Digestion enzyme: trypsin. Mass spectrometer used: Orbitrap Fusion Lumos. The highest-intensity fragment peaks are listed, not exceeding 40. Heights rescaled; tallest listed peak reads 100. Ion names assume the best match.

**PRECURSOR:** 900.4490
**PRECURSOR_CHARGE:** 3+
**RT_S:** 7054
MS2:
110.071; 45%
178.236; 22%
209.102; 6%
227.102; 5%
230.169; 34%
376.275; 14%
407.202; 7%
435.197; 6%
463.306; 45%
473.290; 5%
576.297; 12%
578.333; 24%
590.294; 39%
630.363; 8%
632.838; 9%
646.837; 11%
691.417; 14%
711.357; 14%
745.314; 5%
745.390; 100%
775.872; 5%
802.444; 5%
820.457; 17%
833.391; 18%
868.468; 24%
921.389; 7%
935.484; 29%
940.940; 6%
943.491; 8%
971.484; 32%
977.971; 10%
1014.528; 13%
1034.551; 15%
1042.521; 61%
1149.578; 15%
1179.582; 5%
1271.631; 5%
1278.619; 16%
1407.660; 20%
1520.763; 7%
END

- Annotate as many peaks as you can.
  {"imm H": 110.071, "int. AH": 209.102, "int. PE": 227.102, "tag ion": 230.169, "y1": 376.275, "int. PEAH": 435.197, "y2": 463.306, "int. K(+229.16)D": 473.290, "y3": 578.333, "b8²⁺": 590.294, "b3": 630.363, "b9²⁺": 646.837, "y4": 691.417, "b10²⁺": 711.357, "b4": 745.390, "b11²⁺": 775.872, "y5-H2O": 802.444, "y5": 820.457, "b12²⁺": 833.391, "y6": 935.484, "a6": 943.491, "b6": 971.484, "y15²⁺": 977.971, "a7": 1014.528, "y7": 1034.551, "b7": 1042.521, "y8": 1149.578, "b8": 1179.582, "y9": 1278.619, "y10": 1407.660}

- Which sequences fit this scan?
  (+42.01)-TEK(+229.16)DPEAHLEEDVDELDSK(+229.16)
Estimated confidence: very strong, 99%
Also possible: none in contention

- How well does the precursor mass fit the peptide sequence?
  Calculated m/z: 900.4482; error: +0.9 ppm.